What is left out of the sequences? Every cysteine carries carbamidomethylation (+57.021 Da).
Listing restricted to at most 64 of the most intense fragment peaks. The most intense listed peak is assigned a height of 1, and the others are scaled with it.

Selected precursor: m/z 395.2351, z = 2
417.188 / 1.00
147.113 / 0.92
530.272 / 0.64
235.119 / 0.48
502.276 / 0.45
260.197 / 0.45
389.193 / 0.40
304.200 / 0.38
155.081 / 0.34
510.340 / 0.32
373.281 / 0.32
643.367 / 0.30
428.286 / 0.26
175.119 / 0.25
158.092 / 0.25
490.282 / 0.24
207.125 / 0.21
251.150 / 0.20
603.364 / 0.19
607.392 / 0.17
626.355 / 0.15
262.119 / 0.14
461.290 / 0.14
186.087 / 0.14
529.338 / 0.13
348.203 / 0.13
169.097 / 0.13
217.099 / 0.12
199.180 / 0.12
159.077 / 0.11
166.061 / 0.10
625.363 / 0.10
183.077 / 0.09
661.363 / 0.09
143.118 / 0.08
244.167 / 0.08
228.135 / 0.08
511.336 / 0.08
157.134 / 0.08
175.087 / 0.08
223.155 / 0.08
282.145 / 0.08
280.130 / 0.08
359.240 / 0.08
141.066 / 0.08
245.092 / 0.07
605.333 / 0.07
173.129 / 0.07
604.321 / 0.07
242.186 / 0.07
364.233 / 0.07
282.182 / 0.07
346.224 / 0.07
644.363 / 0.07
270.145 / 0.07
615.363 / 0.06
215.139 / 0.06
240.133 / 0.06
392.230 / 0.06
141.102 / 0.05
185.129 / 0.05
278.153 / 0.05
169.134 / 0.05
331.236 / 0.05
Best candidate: (pyro)-QAPHLLK
Conf.: almost certain, 99%
PTMs: cyclisation to pyroglutamate on the N-terminus
Chemical formula: C37H60N10O9
Precursor error: +1.5 ppm
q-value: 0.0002
Neutral mass: 788.456 Da
Order taken from the database: Q1-A2
Identified fragments:
417.188  b4
147.113  y1
530.272  b5
235.119  internal PH
502.276  a5
260.197  y2
389.193  a4
304.200  y5++
155.081  a2
510.340  y4
373.281  y3
207.125  internal PH-CO
251.150  internal HL
607.392  y5
262.119  b3-H2O
461.290  internal PHLL
348.203  internal PHL
169.097  internal AP
183.077  b2
223.155  internal HL-CO
280.130  b3
242.186  y2-H2O
364.233  internal HLL
141.102  internal AP-CO

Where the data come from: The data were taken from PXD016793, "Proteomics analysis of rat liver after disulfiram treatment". The sample analysed here came from Rattus norvegicus. Experimental condition: strain: Sprague-Dawley; material: liver; treatment: none (standard diet alone); dose: 0 mg/kg body weight; medium: standard diet; time: 12 weeks. Protease used: trypsin. The peptide ions were fragmented by HCD; the mass spectrometer was Q Exactive.